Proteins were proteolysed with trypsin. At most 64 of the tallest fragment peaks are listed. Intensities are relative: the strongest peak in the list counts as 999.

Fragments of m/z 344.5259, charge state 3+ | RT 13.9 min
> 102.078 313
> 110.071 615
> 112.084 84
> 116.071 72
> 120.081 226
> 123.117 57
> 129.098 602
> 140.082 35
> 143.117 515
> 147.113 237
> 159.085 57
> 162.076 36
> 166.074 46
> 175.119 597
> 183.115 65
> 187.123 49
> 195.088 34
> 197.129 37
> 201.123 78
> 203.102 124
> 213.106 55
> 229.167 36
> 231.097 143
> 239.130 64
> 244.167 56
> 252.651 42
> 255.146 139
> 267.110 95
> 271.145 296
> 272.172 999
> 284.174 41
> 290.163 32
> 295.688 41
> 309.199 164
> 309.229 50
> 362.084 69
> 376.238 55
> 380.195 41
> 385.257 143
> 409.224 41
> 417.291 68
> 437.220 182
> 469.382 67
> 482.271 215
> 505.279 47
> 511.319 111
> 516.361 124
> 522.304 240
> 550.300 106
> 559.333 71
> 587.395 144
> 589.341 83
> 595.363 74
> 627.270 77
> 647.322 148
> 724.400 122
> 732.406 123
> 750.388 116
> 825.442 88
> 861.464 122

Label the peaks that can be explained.
ion	m/z
y_1+	175.119
y_2+	272.172
y_3+	385.257
y_4+	482.271
y_5+	595.363
y_6+	724.400
y_7+	861.464
b_4+	437.220
b_5+	550.300
b_6+	647.322
y_2-NH3+	255.146
b_3-H2O+	290.163
a_2+	143.117
a_4+	409.224
a_5+	522.304
internal-HE	267.110
internal-IHE	380.195
H immonium	110.071

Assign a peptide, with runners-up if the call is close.
GIHELN(-nh3)LPR
Estimated confidence: 0.90

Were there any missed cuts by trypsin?
No site was missed.

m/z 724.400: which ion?
Peak at m/z 724.400, assigned y_6+: the last 6 residues (ELNLPR), charge 1+.

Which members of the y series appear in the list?
y1, y2, y3, y4, y5, y6 and y7.